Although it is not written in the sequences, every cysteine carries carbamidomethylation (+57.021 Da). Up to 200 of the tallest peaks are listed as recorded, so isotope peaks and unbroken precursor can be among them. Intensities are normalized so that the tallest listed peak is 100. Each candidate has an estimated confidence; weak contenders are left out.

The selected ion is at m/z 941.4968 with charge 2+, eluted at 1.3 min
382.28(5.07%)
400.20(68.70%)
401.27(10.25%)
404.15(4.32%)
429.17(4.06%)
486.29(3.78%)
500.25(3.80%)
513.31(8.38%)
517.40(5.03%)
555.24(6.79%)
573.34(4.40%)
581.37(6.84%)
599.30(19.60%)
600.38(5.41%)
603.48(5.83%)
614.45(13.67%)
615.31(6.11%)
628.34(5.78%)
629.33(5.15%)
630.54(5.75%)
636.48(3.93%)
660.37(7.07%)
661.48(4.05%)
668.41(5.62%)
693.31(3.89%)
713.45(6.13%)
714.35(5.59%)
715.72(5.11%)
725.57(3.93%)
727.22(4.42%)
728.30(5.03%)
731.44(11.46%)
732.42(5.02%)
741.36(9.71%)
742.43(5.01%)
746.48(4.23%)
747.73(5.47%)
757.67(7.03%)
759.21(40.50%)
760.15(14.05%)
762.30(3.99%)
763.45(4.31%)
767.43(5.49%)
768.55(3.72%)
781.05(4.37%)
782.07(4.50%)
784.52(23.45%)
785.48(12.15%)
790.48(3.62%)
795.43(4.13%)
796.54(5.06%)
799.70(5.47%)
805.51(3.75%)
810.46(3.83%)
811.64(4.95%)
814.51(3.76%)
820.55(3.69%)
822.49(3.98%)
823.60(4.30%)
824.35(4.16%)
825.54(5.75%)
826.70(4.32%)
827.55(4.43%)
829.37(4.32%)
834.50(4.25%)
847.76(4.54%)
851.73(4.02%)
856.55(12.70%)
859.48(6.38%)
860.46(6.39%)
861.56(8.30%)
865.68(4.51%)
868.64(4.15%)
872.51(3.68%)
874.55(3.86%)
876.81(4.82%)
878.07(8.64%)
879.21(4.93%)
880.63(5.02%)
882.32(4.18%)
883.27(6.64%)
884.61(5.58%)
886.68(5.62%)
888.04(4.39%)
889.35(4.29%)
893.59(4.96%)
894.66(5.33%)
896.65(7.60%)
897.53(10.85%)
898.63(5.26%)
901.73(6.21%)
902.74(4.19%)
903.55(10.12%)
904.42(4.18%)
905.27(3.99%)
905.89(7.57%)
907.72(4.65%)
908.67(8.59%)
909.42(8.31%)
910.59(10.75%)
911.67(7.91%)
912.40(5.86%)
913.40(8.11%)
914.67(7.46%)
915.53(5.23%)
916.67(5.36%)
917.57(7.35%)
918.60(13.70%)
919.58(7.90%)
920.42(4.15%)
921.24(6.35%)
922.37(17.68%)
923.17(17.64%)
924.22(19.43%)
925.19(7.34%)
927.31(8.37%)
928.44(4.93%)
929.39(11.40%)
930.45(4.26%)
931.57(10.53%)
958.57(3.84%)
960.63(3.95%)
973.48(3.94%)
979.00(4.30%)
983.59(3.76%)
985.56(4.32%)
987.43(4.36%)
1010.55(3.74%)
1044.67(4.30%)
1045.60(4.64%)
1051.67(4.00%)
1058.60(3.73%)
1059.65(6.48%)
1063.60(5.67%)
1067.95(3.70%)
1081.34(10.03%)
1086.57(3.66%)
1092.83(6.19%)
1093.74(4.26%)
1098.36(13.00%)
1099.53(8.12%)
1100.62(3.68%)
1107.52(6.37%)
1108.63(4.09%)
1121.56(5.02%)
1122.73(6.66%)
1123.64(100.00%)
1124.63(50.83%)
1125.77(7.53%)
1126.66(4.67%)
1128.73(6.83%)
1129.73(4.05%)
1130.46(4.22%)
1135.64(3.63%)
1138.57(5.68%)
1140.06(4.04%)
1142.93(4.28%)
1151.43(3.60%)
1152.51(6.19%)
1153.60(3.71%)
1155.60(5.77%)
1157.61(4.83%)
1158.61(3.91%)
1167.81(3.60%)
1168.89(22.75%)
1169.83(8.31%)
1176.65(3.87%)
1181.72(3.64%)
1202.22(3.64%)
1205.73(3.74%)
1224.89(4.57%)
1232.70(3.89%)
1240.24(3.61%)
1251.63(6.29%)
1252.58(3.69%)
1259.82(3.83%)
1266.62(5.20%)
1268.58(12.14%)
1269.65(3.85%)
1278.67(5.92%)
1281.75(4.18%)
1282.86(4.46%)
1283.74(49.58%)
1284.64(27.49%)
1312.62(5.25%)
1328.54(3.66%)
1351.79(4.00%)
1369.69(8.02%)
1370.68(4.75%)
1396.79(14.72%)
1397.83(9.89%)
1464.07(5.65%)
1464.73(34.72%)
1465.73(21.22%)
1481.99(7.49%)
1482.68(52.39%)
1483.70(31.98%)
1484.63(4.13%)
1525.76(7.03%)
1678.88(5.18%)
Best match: AVGEELCPQ(deam)LGLTIPVGK
Probability correct: 85%
Not ruled out: something unlisted (15%)
Modified residues: deamidation on Q9
Formula: C83H140N20O27S
Mass error: -6.7 ppm
Bond coverage: 10 of 17
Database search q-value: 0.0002
Residues whose order the peaks leave open: A1-E5, P8-Q9, P15-V16, G17-K18
Ion assignments:
400.20  y4
513.31  y5
614.45  y6
784.52  y8
897.53  y9
1123.64  y11
1283.74  y12
1396.79  y13
486.29  b5
599.30  b6
759.21  b7
1098.36  b10
1155.60  b11
1268.58  b12
1369.69  b13
1482.68  b14
1678.88  b16
767.43  y8-NH3
1266.62  y12-NH3
581.37  b6-H2O
741.36  b7-H2O
1464.73  b14-H2O
856.55  y16++ or b8
401.27  y4 isotope
600.38  b6 isotope
615.31  y6 isotope
742.43  b7-H2O isotope
760.15  b7 isotope
785.48  y8 isotope
898.63  y9 isotope
1099.53  b10 isotope
1124.63  y11 isotope
1269.65  b12 isotope
1284.64  y12 isotope
1370.68  b13 isotope
1397.83  y13 isotope
1483.70  b14 isotope

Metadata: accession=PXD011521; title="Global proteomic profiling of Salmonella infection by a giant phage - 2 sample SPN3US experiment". enzyme=trypsin. The peptides were measured on LTQ Orbitrap Velos. Expect fragment mass errors of up to 0.5 m/z.